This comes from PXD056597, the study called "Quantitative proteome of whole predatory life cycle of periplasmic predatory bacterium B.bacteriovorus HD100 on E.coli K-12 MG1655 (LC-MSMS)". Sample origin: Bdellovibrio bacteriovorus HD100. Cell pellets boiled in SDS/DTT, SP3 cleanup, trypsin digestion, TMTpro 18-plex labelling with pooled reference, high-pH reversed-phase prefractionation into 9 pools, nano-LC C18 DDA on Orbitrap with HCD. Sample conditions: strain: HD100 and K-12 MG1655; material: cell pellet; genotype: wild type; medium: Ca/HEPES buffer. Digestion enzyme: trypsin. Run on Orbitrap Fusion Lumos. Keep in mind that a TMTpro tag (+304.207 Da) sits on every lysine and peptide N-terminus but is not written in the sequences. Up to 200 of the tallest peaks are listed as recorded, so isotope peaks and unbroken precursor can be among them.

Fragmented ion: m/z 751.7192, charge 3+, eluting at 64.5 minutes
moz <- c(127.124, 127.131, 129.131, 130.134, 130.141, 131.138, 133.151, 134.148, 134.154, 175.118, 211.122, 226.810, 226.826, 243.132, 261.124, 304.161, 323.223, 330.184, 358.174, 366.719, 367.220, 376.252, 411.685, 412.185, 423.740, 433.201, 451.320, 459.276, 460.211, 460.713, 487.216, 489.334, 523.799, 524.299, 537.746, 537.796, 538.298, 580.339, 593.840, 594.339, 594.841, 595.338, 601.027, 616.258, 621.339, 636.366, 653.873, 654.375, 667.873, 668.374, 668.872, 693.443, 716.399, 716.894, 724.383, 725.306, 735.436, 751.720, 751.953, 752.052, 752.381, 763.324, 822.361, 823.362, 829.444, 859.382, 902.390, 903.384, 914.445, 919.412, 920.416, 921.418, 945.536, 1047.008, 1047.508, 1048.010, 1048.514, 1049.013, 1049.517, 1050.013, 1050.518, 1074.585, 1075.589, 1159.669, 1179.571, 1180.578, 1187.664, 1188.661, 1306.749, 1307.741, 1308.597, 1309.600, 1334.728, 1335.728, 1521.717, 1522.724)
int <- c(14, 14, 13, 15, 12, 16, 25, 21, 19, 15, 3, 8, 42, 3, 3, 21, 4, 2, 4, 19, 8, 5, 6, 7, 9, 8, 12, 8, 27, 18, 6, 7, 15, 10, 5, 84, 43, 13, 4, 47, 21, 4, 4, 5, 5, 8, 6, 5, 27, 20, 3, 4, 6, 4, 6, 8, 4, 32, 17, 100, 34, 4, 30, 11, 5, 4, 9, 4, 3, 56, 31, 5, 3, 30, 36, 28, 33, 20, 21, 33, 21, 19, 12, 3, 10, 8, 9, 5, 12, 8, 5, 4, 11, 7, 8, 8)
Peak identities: y1 +R at 175.118; y2 +E at 304.161; y3 +E at 433.201; y5 +YE at 725.306; y6 +P at 822.361; y6++ at 411.685; y7 +P at 919.412; y7++ at 460.211; y9 +IF at 1179.571; y10 +E at 1308.597; y12 +NV at 1521.717; b4++ at 366.719; b5++ +N at 423.740; b6 +V at 945.536; b7 +E at 1074.585; b7++ at 537.796; b8 +I at 1187.664; b8++ at 594.339; b9 +F at 1334.728; b9++ at 667.873; b10++ +P at 716.399; y7-NH3 at 902.390; b5-NH3 at 829.444; a8 at 1159.669; p+++ at 751.720; internal EI at 243.132; internal PY at 261.124; internal PPY at 358.174; internal PPYE at 487.216; internal PPYEE at 616.258; reporter ion at 127.124; reporter ion at 127.131; reporter ion at 129.131; reporter ion at 130.134; reporter ion at 130.141; reporter ion at 131.138; reporter ion at 133.151; reporter ion at 134.148; reporter ion at 134.154; b4++ isotope at 367.220; y7++ isotope at 460.713; b7++ isotope at 538.298; b8++ isotope at 594.841; b8++ 2nd isotope at 595.338; b9++ isotope at 668.374; b9++ 2nd isotope at 668.872; b10++ isotope at 716.894; y6 isotope at 823.362; y7 isotope at 920.416; y7 2nd isotope at 921.418; b7 isotope at 1075.589; y9 isotope at 1180.578; b8 isotope at 1188.661; y10 isotope at 1309.600; b9 isotope at 1335.728; y12 isotope at 1522.724
Possible peptides:
* VRGDNVEIFPPYEEER, 99%
Modifications: only the fixed ones
Chemical formula: C94[13C]7H154N24[15N]2O32
Calculated mass: 2252.1398 Da
Error: -1.8 ppm
Backbone bonds with an ion: 11 of 15
From protein: UvrABC system protein B (uvrB, Q6MKS1)
Protein positions: 253-268
Residues whose order the peaks leave open: V1-D4, Y12-E13